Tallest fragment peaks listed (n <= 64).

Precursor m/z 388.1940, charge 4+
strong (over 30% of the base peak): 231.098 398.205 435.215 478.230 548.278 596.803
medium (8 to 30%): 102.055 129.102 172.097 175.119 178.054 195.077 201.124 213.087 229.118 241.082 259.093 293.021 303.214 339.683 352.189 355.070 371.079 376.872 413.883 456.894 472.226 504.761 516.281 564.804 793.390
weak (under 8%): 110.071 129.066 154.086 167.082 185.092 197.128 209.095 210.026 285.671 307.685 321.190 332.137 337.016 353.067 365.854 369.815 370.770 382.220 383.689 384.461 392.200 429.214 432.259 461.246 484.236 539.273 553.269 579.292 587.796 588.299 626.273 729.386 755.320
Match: VEEPSSKDVM(ox)EKR - confident
Modified residues: oxidation on M10; Chemical formula: C63H108N18O25S; Matched intensity: 57%; Backbone bonds with an ion: 12 of 12; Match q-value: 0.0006; Protein's organism: Homo sapiens; Residues whose order the peaks leave open: none
What each peak is: imm(E) at 102.06; int(PS-H2O) at 167.08; y1 at 175.12; int(PS) at 185.09; a2 at 201.12; b2 at 229.12; int(EE-CO) at 231.10; int(EE-H2O) at 241.08; int(EE) at 259.09; y2 at 303.21; y5-CH4SO++ at 307.69; y5++ at 339.68; y9+++ at 365.85; parent-H2O++++ at 383.69; y10+++ at 398.21; y3 at 432.26; y7++ at 461.25; y12+++ at 484.24; y8++ at 504.76; y9-CH4SO++ at 516.28; y9-H2O++ at 539.27; y9++ at 548.28; y10-CH4SO++ at 564.80; y4 at 579.29; y10-H2O++ at 587.80; y10-H2O++ 13C at 588.30; y10++ at 596.80; y6-CH4SO at 729.39; y6 at 793.39

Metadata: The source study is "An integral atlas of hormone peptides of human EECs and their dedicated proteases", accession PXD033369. Organism(s): Homo sapiens. Human ileum-derived organoids with doxycycline-inducible NEUROG3 were differentiated into enteroendocrine cells to study prohormone processing. CRISPR-Cas9 knockouts of hormone-processing proteases (PCSK1, PCSK2, PCSK1/PCSK2, CPE, CPB1 and others) were compared with parental and wild-type sibling clones by peptidomics of intracellular lysates and stimulated secretomes, in technical triplicates. Conditions of this sample: genotype: CPE knockout. No protease step here; the peptides were measured undigested. Acquisition was done on Orbitrap Exploris 480.